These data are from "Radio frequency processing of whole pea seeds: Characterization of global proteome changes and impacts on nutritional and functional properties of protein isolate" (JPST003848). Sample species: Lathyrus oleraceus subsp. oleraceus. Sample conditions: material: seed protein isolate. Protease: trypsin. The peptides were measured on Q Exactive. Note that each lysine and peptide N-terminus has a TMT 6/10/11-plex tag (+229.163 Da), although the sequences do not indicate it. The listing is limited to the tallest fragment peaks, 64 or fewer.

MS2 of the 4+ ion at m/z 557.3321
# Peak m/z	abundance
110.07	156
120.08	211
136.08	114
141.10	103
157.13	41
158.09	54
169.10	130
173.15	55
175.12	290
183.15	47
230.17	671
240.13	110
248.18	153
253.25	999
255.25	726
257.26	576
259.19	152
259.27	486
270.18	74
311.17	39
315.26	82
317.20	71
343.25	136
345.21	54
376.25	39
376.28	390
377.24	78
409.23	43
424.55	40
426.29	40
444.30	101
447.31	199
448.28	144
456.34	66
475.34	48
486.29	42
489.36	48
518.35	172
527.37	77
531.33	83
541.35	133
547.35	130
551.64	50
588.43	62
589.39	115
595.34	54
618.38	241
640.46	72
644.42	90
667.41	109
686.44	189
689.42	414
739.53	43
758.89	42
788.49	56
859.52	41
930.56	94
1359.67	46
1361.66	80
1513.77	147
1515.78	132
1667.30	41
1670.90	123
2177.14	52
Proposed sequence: FAVAAVAAPAAASAAAPAAAK
Conf.: 0.99
Other possibilities: n/a
Mods: only the fixed ones
Calculated mass: 2225.2938 Da
Explained intensity: 34%
Backbone bonds with an ion: 13 of 20
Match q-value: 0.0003
Protein: 60S acidic ribosomal protein P0 (KIW84_050911, A0A9D4WML5)
Position in protein: 278-298
Protein's organism: Pisum sativum
Ion assignments:
- 120.08: Imm-F
- 230.17: cleaved tag
- 240.13: int. AAP
- 311.17: int. AAPA
- 376.28: y1
- 377.24: b1
- 447.31: y2
- 448.28: b2
- 518.35: y3
- 547.35: b3
- 589.39: y4
- 618.38: b4
- 686.44: y5
- 689.42: b5
- 788.49: b6
- 859.52: b7
- 930.56: b8